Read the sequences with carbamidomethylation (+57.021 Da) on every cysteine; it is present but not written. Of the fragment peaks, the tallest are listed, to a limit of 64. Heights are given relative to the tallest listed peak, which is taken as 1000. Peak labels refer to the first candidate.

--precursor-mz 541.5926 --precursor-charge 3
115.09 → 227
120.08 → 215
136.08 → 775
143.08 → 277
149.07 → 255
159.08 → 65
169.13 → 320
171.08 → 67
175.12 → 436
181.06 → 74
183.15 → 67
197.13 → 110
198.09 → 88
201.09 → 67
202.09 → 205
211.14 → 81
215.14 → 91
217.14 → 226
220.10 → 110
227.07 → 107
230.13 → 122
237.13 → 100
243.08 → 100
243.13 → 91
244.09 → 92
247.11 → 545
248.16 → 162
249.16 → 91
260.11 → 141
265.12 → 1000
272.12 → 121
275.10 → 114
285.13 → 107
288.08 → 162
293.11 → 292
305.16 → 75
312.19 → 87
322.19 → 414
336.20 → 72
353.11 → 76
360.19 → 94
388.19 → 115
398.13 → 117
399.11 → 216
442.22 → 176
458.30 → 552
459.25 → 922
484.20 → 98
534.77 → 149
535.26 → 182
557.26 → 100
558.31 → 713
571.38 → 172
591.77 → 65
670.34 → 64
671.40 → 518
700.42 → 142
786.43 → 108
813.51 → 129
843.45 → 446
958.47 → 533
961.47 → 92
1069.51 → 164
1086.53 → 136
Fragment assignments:
- y1 +R, 175.12
- y2 +F, 322.19
- y3 +H, 459.25
- y3^2, 230.13
- y4 +V, 558.31
- y5 +I, 671.40
- y5^2, 336.20
- y6 +D, 786.43
- y7 +G, 843.45
- y8 +D, 958.47
- y9 +Q, 1086.53
- b2 +EY, 293.11
- y2-NH3, 305.16
- y3-NH3, 442.22
- y9-NH3, 1069.51
- y9-H2O^2, 534.77
- y9-NH3^2, 535.26
- b2-H2O, 275.10
- b3-H2O, 388.19
- a2, 265.12
- VH internal, 237.13
- QD internal, 244.09
- MQ internal, 260.11
- HF internal, 285.13
- DGD internal, 288.08
- Imm-F, 120.08
- Imm-Y, 136.08
ID: EYIMQDGDIVHFR
Reliability: 99%
Other candidates: none close
Elemental formula: C72H107N19O22S; Theoretical neutral mass: 1621.7559 Da; Bonds covered: 10 of 12; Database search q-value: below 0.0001

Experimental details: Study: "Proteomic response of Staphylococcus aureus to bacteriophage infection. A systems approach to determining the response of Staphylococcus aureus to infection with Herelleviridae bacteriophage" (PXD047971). Source species: Staphylococcus aureus. Conditions of this sample: strain: SA191REV (sequence type 239); material: cells; medium: LB. Proteins were subjected to digestion with trypsin. For these measurements the instrument was Q Exactive HF.